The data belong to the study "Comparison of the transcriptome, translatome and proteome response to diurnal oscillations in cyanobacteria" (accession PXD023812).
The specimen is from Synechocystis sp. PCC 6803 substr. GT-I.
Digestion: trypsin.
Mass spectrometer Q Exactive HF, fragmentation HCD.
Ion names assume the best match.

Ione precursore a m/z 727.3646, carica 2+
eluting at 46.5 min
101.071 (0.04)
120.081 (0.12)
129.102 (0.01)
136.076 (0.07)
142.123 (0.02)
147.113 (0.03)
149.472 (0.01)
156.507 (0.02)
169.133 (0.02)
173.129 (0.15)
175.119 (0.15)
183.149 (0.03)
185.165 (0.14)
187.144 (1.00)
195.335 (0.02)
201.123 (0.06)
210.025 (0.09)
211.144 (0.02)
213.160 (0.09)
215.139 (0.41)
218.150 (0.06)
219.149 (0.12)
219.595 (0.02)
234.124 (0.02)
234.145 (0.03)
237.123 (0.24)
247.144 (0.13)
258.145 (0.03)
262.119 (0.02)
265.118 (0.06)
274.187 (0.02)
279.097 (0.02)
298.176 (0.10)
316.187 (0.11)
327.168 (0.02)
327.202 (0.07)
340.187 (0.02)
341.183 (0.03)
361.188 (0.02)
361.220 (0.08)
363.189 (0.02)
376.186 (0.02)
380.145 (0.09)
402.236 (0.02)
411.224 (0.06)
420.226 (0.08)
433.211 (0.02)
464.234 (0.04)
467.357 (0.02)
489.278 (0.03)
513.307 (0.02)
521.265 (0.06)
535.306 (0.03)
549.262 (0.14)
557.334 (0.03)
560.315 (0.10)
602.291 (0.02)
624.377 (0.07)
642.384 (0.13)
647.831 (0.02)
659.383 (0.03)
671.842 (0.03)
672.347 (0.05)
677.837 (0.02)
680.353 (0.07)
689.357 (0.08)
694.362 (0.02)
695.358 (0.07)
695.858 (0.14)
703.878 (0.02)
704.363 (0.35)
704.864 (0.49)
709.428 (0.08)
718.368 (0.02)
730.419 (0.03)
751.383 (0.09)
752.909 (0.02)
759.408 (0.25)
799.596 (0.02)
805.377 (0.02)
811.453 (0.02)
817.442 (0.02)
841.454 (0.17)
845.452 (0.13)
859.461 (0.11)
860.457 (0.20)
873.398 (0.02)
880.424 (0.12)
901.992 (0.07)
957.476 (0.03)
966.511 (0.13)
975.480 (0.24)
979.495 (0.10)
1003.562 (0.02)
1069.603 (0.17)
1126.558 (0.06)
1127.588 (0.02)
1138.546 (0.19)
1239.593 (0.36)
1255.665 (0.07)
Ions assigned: y1-H2O at 129.10 | imm Y at 136.08 | y1 at 147.11 | a2 at 187.14 | y2-NH3 at 201.12 | b2 at 215.14 | y2 at 218.15 | b3-H2O at 298.18 | b3 at 316.19 | int(PLE) at 340.19 | int(TYD) at 380.15 | int(PLEA) at 411.22 | y4 at 420.23 | precursor-H2O++ at 718.37 | y7 at 759.41 | y8 at 860.46 | y9-H2O at 957.48 | y9 at 975.48 | y10 at 1138.55 | y11 at 1239.59
Possible identities: {"TITYDTPLEAMAK": "99%"}
Modifications: none; Chemical formula: C64H104N14O22S; Error: -1.6 ppm; Cleavages seen: 8 of 12; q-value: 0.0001; From protein: Sll0069 protein (sll0069, Q55137); Location: 162-174; Taxon: Synechocystis sp.; Precursor neutral mass: 1452.715 Da